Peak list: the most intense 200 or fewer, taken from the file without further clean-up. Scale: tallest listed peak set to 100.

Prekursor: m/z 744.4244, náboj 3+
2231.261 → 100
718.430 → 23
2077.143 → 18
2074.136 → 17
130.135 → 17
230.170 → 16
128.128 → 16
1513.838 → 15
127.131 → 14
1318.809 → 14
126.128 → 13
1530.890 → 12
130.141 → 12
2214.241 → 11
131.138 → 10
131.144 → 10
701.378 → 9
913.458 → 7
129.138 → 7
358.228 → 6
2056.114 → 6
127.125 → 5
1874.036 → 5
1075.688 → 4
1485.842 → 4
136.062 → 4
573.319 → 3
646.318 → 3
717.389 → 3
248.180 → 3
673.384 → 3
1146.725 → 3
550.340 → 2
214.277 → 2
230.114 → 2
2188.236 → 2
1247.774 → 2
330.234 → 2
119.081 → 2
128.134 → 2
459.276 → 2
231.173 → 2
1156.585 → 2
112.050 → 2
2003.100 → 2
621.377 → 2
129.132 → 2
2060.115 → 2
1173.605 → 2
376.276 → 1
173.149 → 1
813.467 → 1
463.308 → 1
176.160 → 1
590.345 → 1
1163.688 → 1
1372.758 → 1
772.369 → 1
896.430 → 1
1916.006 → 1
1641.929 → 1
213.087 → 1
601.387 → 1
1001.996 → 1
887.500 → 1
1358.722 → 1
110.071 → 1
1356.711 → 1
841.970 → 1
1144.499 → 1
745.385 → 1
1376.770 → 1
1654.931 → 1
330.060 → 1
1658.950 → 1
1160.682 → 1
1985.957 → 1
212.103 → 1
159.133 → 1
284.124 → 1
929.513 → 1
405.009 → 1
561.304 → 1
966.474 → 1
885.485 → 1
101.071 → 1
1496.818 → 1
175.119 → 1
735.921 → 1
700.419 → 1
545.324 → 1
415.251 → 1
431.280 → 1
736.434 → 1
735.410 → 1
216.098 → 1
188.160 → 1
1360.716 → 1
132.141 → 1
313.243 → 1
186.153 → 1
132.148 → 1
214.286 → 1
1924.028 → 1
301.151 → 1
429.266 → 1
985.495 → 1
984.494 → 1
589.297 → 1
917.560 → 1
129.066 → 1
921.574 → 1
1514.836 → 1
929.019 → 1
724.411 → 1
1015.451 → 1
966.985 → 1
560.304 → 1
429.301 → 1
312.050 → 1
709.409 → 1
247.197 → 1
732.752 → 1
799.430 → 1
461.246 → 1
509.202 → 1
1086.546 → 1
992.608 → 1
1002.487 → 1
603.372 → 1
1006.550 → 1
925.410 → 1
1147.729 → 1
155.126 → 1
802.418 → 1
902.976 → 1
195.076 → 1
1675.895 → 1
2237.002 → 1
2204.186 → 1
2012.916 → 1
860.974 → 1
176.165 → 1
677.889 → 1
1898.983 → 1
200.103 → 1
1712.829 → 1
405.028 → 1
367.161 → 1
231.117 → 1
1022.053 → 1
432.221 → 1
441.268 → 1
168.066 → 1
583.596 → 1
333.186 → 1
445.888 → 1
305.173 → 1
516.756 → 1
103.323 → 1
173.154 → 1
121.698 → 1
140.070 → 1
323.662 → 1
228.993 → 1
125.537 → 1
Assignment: (tmt)-QTNQPDATAK(tmt)PASSK(tmt)
Confidence: 99%
Other candidates: none found
Mods: a TMT 6/10/11-plex tag on the N-terminus, a TMT 6/10/11-plex tag on K10 and a TMT 6/10/11-plex tag on K15 | Formula: C87[13C]12H166N23[15N]3O31 | Precursor error: -0.5 ppm | Matched intensity: 74% | Backbone bonds with an ion: 13 of 14 | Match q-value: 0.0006 | Source protein: Zinc finger protein 750 (ZNF750, Q32MQ0) | Measured neutral mass: 2230.251 Da | Order taken from the database: P5-D6
Annotated peaks:
101.071 → imm(Q)
126.128 → reporter ion
127.125 → reporter ion
127.131 → reporter ion
128.128 → reporter ion
128.134 → reporter ion
129.132 → reporter ion
129.138 → reporter ion
130.135 → reporter ion
130.141 → reporter ion
131.138 → reporter ion
131.144 → reporter ion
132.141 → reporter ion iso1
132.148 → reporter ion iso1
230.170 → tag ion
231.173 → tag ion iso1
284.124 → int PDA
330.234 → a1
358.228 → b1
376.276 → y1
431.280 → a2
441.268 → b2-H2O
459.276 → b2
463.308 → y2
545.324 → a3
550.340 → y3
573.319 → b3
601.387 → int ATAK(tmt)
603.372 → y4-H2O
621.377 → y4
673.384 → a4
700.419 → y5-H2O
701.378 → b4
718.430 → y5
813.467 → int PDATAK(tmt)
896.430 → b6-NH3
913.458 → b6
984.494 → b7
985.495 → b7 iso1
1075.688 → y6
1146.725 → y7
1147.729 → y7 iso1
1156.585 → b9
1247.774 → y8
1318.809 → y9
1485.842 → a10
1496.818 → b10-NH3
1513.838 → b10
1514.836 → b10 iso1
1530.890 → y11
1641.929 → y12-NH3
1658.950 → y12
1874.036 → y14
2231.261 → prec

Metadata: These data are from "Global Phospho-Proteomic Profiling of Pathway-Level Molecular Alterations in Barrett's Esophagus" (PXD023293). Organism: Homo sapiens. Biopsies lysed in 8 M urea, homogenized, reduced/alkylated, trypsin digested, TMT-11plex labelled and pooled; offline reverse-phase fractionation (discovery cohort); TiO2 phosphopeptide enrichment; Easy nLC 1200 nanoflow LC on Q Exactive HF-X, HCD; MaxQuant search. The protein sample was treated with trypsin for digestion. Data acquired on Q Exactive HF-X. Where isotope peaks gave a fragment's charge, it was converted to its singly charged m/z.